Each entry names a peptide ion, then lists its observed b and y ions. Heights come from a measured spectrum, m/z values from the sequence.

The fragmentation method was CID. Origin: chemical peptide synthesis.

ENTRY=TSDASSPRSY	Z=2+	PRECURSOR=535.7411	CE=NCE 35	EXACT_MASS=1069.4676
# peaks
| 182.081 | 4 | <y1>,
| 189.087 | 37 | <b2>,
| 269.113 | 10 | <y2>,
| 304.114 | 50 | <b3>,
| 305.153 | 23 | <y5^2>,
| 348.669 | 8 | <y6^2>,
| 375.151 | 73 | <b4>,
| 425.214 | 10 | <y3>,
| 441.701 | 4 | <y8^2>,
| 445.204 | 38 | <b9^2>,
| 462.183 | 35 | <b5>,
| 485.217 | 12 | <y9^2>,
| 522.267 | 100 | <y4>,
| 549.215 | 15 | <b6>,
| 609.299 | 92 | <y5>,
| 696.331 | 85 | <y6>,
| 767.368 | 25 | <y7>,
| 802.369 | 6 | <b8>,
| 882.395 | 35 | <y8>,
| 889.401 | 4 | <b9>
//

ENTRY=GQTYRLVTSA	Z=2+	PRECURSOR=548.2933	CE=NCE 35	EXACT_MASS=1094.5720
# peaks
| 177.087 | 11 | <y2>,
| 186.087 | 4 | <b2>,
| 278.135 | 33 | <y3>,
| 287.135 | 3 | <b3>,
| 377.203 | 4 | <y4>,
| 405.229 | 1 | <y7^2>,
| 409.730 | 2 | <b7^2>,
| 450.198 | 2 | <b4>,
| 455.753 | 4 | <y8^2>,
| 460.253 | 12 | <b8^2>,
| 490.287 | 15 | <y5>,
| 503.769 | 55 | <b9^2>,
| 519.783 | 8 | <y9^2>,
| 606.299 | 5 | <b5>,
| 646.388 | 10 | <y6>,
| 719.383 | 10 | <b6>,
| 809.452 | 12 | <y7>,
| 818.452 | 100 | <b7>,
| 910.499 | 24 | <y8>,
| 919.500 | 44 | <b8>
//

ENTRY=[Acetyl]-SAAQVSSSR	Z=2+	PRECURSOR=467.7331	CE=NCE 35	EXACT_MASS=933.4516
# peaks
| 175.119 | 9 | <y1>,
| 201.087 | 9 | <b2>,
| 262.151 | 12 | <y2>,
| 272.124 | 35 | <b3>,
| 332.175 | 5 | <y6^2>,
| 349.183 | 45 | <y3>,
| 367.693 | 9 | <y7^2>,
| 400.183 | 27 | <b4>,
| 403.212 | 21 | <y8^2>,
| 436.215 | 100 | <y4>,
| 499.251 | 87 | <b5>,
| 535.283 | 58 | <y5>,
| 586.283 | 57 | <b6>,
| 663.342 | 37 | <y6>,
| 673.315 | 7 | <b7>,
| 734.379 | 7 | <y7>,
| 760.347 | 3 | <b8>,
| 805.416 | 1 | <y8>
//

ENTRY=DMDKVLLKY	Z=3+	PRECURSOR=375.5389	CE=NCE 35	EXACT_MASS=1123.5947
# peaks
| 182.081 | 9 | <y1>,
| 212.134 | 2 | <y3^2>,
| 247.075 | 10 | <b2>,
| 268.676 | 9 | <y4^2>,
| 295.136 | 3 | <b5^2>,
| 310.176 | 4 | <y2>,
| 318.210 | 3 | <y5^2>,
| 351.678 | 11 | <b6^2>,
| 362.102 | 1 | <b3>,
| 382.257 | 1 | <y6^2>,
| 423.260 | 29 | <y3>,
| 439.771 | 100 | <y7^2>,
| 472.268 | 3 | <b8^2>,
| 490.197 | 5 | <b4>,
| 505.291 | 13 | <y8^2>,
| 536.344 | 14 | <y4>,
| 589.265 | 12 | <b5>
//

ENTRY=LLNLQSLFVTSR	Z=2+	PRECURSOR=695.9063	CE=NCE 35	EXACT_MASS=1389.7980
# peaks
| 227.175 | 6 | <b2>,
| 262.151 | 11 | <y2>,
| 341.218 | 28 | <b3>,
| 363.199 | 52 | <y3>,
| 454.302 | 26 | <b4>,
| 462.267 | 48 | <y4>,
| 469.259 | 9 | <y8^2>,
| 582.361 | 54 | <b5>,
| 609.336 | 74 | <y5>,
| 639.364 | 9 | <y11^2>,
| 669.393 | 15 | <b6>,
| 722.420 | 30 | <y6>,
| 782.477 | 15 | <b7>,
| 809.452 | 100 | <y7>,
| 929.545 | 19 | <b8>,
| 937.510 | 97 | <y8>,
| 1028.614 | 26 | <b9>,
| 1050.594 | 27 | <y9>,
| 1129.662 | 12 | <b10>,
| 1164.637 | 44 | <y10>,
| 1216.694 | 2 | <b11>
//

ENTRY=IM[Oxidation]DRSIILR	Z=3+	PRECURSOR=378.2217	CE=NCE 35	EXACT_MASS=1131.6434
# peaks
| 175.119 | 3 | <y1>,
| 201.147 | 2 | <y3^2>,
| 261.127 | 3 | <b2>,
| 266.631 | 2 | <b4^2>,
| 288.203 | 8 | <y2>,
| 301.205 | 19 | <y5^2>,
| 310.147 | 2 | <b5^2>,
| 366.689 | 13 | <b6^2>,
| 401.287 | 20 | <y3>,
| 423.231 | 1 | <b7^2>,
| 436.769 | 66 | <y7^2>,
| 510.287 | 100 | <y8^2>,
| 514.371 | 1 | <y4>,
| 601.403 | 2 | <y5>,
| 619.287 | 3 | <b5>,
| 732.371 | 3 | <b6>
//

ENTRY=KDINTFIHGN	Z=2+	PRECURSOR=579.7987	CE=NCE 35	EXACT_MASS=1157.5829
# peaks
| 190.082 | 4 | <y2>,
| 244.129 | 8 | <b2>,
| 327.141 | 41 | <y3>,
| 344.674 | 2 | <y6^2>,
| 357.213 | 10 | <b3>,
| 360.190 | 1 | <b6^2>,
| 401.696 | 1 | <y7^2>,
| 416.732 | 1 | <b7^2>,
| 440.225 | 15 | <y4>,
| 458.238 | 3 | <y8^2>,
| 471.256 | 23 | <b4>,
| 485.261 | 100 | <b8^2>,
| 513.772 | 90 | <b9^2>,
| 515.751 | 4 | <y9^2>,
| 572.304 | 4 | <b5>,
| 587.294 | 10 | <y5>,
| 688.341 | 18 | <y6>,
| 719.372 | 13 | <b6>,
| 802.384 | 61 | <y7>,
| 832.456 | 80 | <b7>,
| 915.468 | 24 | <y8>,
| 969.515 | 19 | <b8>,
| 1026.537 | 3 | <b9>,
| 1030.495 | 63 | <y9>
//

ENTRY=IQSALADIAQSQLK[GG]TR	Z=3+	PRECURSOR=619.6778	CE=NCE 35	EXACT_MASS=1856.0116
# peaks
| 242.150 | 7 | <b2>,
| 276.167 | 3 | <y2>,
| 329.182 | 2 | <b3>,
| 423.743 | 1 | <y6^2>,
| 487.773 | 1 | <y7^2>,
| 513.303 | 1 | <b5>,
| 518.305 | 6 | <y3>,
| 523.291 | 2 | <y8^2>,
| 579.833 | 2 | <y9^2>,
| 584.340 | 1 | <b6>,
| 631.389 | 4 | <y4>,
| 637.347 | 2 | <y10^2>,
| 672.865 | 5 | <y11^2>,
| 699.367 | 1 | <b7>,
| 729.407 | 4 | <y12^2>,
| 759.447 | 2 | <y5>,
| 764.926 | 10 | <y13^2>,
| 808.442 | 100 | <y14^2>,
| 812.451 | 1 | <b8>,
| 846.479 | 4 | <y6>,
| 872.471 | 5 | <y15^2>,
| 974.538 | 1 | <y7>,
| 1045.575 | 1 | <y8>
//

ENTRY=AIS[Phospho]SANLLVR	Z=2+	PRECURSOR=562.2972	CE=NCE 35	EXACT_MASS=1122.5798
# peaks
| 175.119 | 20 | <y1>,
| 185.128 | 21 | <b2>,
| 274.187 | 50 | <y2>,
| 343.221 | 5 | <y6^2>,
| 352.127 | 22 | <b3>,
| 387.271 | 65 | <y3>,
| 439.159 | 4 | <b4>,
| 470.237 | 16 | <y8^2>,
| 500.355 | 34 | <y4>,
| 510.196 | 9 | <b5>,
| 526.779 | 28 | <y9^2>,
| 614.398 | 54 | <y5>,
| 624.239 | 9 | <b6>,
| 685.436 | 30 | <y6>,
| 737.323 | 15 | <b7>,
| 772.468 | 37 | <y7>,
| 850.407 | 10 | <b8>,
| 939.466 | 100 | <y8>,
| 949.475 | 16 | <b9>
//

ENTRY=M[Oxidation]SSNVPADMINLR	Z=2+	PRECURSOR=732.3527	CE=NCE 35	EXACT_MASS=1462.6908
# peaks
| 235.075 | 1 | <b2>,
| 402.246 | 4 | <y3>,
| 436.150 | 5 | <b4>,
| 515.330 | 3 | <y4>,
| 535.218 | 47 | <b5>,
| 646.370 | 4 | <y5>,
| 658.835 | 1 | <y12^2>,
| 703.308 | 2 | <b7>,
| 761.397 | 2 | <y6>,
| 818.335 | 2 | <b8>,
| 832.435 | 2 | <y7>,
| 929.487 | 100 | <y8>,
| 949.375 | 2 | <b9>,
| 1028.556 | 5 | <y9>,
| 1062.459 | 3 | <b10>,
| 1142.599 | 3 | <y10>,
| 1229.631 | 3 | <y11>,
| 1289.586 | 2 | <b12>
//

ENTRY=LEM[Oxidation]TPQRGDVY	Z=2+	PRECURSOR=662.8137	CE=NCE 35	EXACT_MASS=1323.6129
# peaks
| 243.134 | 3 | <b2>,
| 281.150 | 7 | <y2>,
| 390.169 | 5 | <b3>,
| 453.198 | 2 | <y4>,
| 491.217 | 9 | <b4>,
| 522.743 | 16 | <b9^2>,
| 541.750 | 9 | <y9^2>,
| 572.277 | 100 | <b10^2>,
| 588.270 | 2 | <b5>,
| 606.272 | 2 | <y10^2>,
| 609.299 | 7 | <y5>,
| 716.328 | 2 | <b6>,
| 737.358 | 1 | <y6>,
| 834.410 | 31 | <y7>,
| 872.429 | 8 | <b7>,
| 929.451 | 2 | <b8>,
| 935.458 | 12 | <y8>,
| 1044.478 | 16 | <b9>,
| 1082.494 | 9 | <y9>,
| 1143.546 | 6 | <b10>
//

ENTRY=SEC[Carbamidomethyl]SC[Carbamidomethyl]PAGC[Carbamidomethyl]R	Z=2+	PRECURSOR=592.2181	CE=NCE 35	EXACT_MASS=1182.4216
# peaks
| 217.082 | 6 | <b2>,
| 335.150 | 5 | <y2>,
| 377.113 | 11 | <b3>,
| 392.171 | 20 | <y3>,
| 463.208 | 5 | <y4>,
| 464.145 | 5 | <b4>,
| 484.181 | 100 | <y8^2>,
| 560.261 | 94 | <y5>,
| 624.175 | 25 | <b5>,
| 720.292 | 24 | <y6>,
| 721.228 | 9 | <b6>,
| 792.265 | 12 | <b7>,
| 807.324 | 35 | <y7>,
| 849.287 | 3 | <b8>,
| 967.354 | 17 | <y8>,
| 1009.317 | 4 | <b9>
//